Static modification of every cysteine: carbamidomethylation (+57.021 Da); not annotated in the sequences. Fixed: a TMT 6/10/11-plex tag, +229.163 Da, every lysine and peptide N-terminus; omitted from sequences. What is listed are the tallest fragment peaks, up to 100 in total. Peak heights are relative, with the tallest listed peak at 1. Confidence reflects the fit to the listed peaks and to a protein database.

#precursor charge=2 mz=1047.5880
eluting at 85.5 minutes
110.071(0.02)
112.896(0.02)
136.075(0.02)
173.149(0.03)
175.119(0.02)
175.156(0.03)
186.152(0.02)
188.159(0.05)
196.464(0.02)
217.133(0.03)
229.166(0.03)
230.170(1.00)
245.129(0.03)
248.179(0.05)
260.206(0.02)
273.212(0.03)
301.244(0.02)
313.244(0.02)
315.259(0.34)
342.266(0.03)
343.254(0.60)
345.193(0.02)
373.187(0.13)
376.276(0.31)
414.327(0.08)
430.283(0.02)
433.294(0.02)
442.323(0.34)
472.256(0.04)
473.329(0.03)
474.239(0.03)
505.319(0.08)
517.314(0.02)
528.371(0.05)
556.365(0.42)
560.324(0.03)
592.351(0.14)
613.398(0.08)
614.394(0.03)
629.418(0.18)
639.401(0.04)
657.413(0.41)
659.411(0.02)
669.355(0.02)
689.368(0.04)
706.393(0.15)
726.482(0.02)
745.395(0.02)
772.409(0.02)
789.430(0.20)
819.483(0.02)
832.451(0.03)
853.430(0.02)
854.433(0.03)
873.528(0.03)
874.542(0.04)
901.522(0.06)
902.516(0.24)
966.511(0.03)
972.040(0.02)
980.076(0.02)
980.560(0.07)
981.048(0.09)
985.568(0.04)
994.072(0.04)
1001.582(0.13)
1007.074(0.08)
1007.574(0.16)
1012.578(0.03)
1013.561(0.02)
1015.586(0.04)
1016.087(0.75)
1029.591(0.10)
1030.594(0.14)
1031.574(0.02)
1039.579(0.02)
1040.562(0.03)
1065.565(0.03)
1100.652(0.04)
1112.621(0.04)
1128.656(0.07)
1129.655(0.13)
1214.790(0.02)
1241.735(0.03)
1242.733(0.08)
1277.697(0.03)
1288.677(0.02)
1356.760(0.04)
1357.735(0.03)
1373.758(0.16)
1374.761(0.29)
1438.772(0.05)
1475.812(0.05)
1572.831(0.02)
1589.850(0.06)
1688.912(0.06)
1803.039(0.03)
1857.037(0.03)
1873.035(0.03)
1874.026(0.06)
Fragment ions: y1 +K (376.28), y2 +E (505.32), y3 +S (592.35), y4 +N (706.39), y5 +M[Oxidation] (853.43), y6 +L (966.51), b1 +I (343.25), b2 +V (442.32), b3 +N (556.37), b4 +T (657.41), b7 +PFQ (1029.59), b8 +V (1128.66), b9 +L (1241.74), b12 +M[Oxidation]NS (1589.85), y4-NH3 (689.37), y5-CH4SO (789.43), y6-CH4SO (902.52), y7-CH4SO (1001.58), y10-CH4SO (1373.76), b4-H2O (639.40), b12-NH3 (1572.83), a1 (315.26), a2 (414.33), a3 (528.37), a4 (629.42), parent-CH4SO 2+ (1015.59), internal PFQ (373.19), internal PFQV (472.26), internal VLM[Oxidation]N (474.24), cleaved tag (230.17)
Sequence: IVNTPFQVLM[Oxidation]NSEK
Estimated confidence: confident
Alternative assignments: none found
Formula: C88[13C]8H158N20[15N]2O27S | Theoretical neutral mass: 2093.1597 Da | Cleavages seen: 11 of 13 | Measured neutral mass: 2093.161 Da

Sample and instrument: The study covers Homo sapiens and Mus musculus. Sample conditions: method: TMT isobaric labelling, high pH reversed-phase fractionation, nanoLC-MS/MS DDA; fraction: fraction 7. Digestion: trypsin. MS2 fragmentation method: HCD.